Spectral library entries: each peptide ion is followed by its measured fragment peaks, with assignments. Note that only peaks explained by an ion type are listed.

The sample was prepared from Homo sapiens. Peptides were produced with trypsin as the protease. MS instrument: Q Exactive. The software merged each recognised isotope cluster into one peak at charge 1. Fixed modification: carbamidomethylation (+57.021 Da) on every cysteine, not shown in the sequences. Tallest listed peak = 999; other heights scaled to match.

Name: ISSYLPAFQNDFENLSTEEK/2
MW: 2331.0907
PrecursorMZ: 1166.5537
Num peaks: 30
120.08 180 F immonium
129.10 128 y1-H2O
136.08 999 Y immonium
141.10 130 int(PA-CO)
147.11 114 y1
169.10 441 int(PA)
201.12 361 b2
223.11 142 int(SY-CO)
251.10 124 int(SY)
258.15 121 y2-H2O
270.14 744 b3-H2O
276.16 243 y2
288.16 167 b3
316.17 155 int(PAF)
320.12 886 int(SSY-H2O)
338.14 883 int(SSY)
387.19 96 y3-H2O
423.23 684 a4
433.21 417 b4-H2O
444.23 146 int(PAFQ)
451.22 982 b4
506.25 162 y4
593.28 600 y5
673.29 107 int(PAFQND)
706.36 169 y6
820.40 586 y7
884.91 317 y15(2+)
1211.54 169 y10
1600.72 135 y13
1768.81 635 y15
P(correct): 99%

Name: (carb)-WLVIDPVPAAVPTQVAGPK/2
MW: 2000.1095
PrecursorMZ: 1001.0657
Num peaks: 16
129.10 41 y1-H2O
159.09 71 W immonium
202.10 38 a1
213.16 51 int(LV)
226.12 33 int(AGP)
230.09 509 b1
240.14 117 int(PAA)
339.20 67 int(VPAA)
343.18 999 b2
372.22 62 y4
442.24 411 b3
599.35 39 y6
797.45 661 y8
1135.65 634 y12
1186.66 113 b11-H2O
1446.81 112 y15
P(correct): 85%